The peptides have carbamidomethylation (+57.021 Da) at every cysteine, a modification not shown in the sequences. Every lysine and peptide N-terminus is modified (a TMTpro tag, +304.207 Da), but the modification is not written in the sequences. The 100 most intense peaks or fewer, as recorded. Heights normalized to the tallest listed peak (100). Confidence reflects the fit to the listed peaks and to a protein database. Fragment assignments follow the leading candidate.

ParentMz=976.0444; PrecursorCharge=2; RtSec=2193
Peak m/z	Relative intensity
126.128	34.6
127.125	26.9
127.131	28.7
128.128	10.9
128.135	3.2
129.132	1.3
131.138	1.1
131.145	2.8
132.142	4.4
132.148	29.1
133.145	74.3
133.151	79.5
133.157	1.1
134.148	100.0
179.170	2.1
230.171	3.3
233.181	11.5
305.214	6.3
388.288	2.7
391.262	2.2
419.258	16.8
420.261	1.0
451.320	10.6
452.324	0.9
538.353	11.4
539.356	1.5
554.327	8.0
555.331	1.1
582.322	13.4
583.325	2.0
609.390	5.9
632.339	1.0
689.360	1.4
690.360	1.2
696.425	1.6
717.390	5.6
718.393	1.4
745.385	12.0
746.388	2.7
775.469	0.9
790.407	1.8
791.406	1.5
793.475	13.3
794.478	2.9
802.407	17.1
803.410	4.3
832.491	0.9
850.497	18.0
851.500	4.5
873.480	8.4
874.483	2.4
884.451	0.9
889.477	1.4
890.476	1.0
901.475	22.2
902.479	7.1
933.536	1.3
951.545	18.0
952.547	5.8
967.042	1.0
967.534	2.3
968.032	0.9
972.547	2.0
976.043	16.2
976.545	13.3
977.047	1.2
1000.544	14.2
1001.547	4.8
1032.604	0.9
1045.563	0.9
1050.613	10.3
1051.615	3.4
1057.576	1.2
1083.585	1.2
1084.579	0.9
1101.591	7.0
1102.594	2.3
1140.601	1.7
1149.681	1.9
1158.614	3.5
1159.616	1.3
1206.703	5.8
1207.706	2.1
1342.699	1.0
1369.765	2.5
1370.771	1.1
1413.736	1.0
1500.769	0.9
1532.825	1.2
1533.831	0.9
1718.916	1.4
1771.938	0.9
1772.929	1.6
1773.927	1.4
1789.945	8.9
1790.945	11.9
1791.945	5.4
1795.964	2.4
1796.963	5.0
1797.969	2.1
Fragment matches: [(451.320, "y1 +K"), (538.353, "y2 +S"), (609.390, "y3 +A"), (696.425, "y4 +S"), (793.475, "y5 +P"), (850.497, "y6 +G"), (951.545, "y7 +T"), (1050.613, "y8 +V"), (1149.681, "y9 +V"), (1206.703, "y10 +G"), (1369.765, "y11 +Y"), (1532.825, "y12 +Y"), (419.258, "b1 +N"), (582.322, "b2 +Y"), (745.385, "b3 +Y"), (802.407, "b4 +G"), (901.475, "b5 +V"), (1000.544, "b6 +V"), (1101.591, "b7 +T"), (1158.614, "b8 +G"), (1342.699, "b10 +PS"), (1413.736, "b11 +A"), (1500.769, "b12 +S"), (775.469, "y5-H2O"), (832.491, "y6-H2O"), (933.536, "y7-H2O"), (1032.604, "y8-H2O"), (884.451, "b5-NH3"), (1083.585, "b7-H2O"), (1140.601, "b8-H2O"), (391.262, "a1"), (554.327, "a2"), (717.390, "a3"), (873.480, "a5"), (972.547, "a6"), (967.042, "prec-H2O^2"), (967.534, "prec-NH3^2"), (976.043, "prec^2"), (305.214, "intact tag"), (126.128, "tag reporter"), (127.125, "tag reporter"), (127.131, "tag reporter"), (128.128, "tag reporter"), (128.135, "tag reporter"), (129.132, "tag reporter"), (131.138, "tag reporter"), (131.145, "tag reporter"), (132.142, "tag reporter"), (132.148, "tag reporter"), (133.145, "tag reporter"), (133.151, "tag reporter"), (133.157, "tag reporter"), (134.148, "tag reporter"), (420.261, "b1 iso1"), (452.324, "y1 iso1"), (539.356, "y2 iso1"), (555.331, "a2 iso1"), (583.325, "b2 iso1"), (718.393, "a3 iso1"), (746.388, "b3 iso1"), (794.478, "y5 iso1"), (803.410, "b4 iso1"), (851.500, "y6 iso1"), (874.483, "a5 iso1"), (902.479, "b5 iso1"), (952.547, "y7 iso1"), (968.032, "prec-NH3^2 iso1"), (976.545, "prec^2 iso1"), (977.047, "prec^2 iso2"), (1001.547, "b6 iso1"), (1051.615, "y8 iso1"), (1084.579, "b7-H2O iso1"), (1102.594, "b7 iso1"), (1159.616, "b8 iso1"), (1207.706, "y10 iso1"), (1370.771, "y11 iso1"), (1533.831, "y12 iso1")]
Plausible peptides:
1. NYYGVVTGPSASK (confidence 99%)
Formula: C76[13C]14H141N17[15N]4O26; Monoisotopic mass: 1950.0708 Da; Matched intensity: 91%; Order taken from the database: none

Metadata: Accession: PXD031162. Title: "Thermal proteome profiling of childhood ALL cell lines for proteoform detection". Species sampled: Homo sapiens. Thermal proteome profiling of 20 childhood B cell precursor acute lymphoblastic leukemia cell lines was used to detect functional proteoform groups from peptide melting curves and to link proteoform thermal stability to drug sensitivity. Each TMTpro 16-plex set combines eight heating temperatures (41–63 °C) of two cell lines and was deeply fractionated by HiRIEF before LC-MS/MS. Sample conditions: material: cells; health: childhood B cell precursor acute lymphoblastic leukemia; extract: soluble protein after heat treatment; fraction: 56. The proteins were cleaved with trypsin. MS2 spectra: HCD, acquired on Q Exactive HF.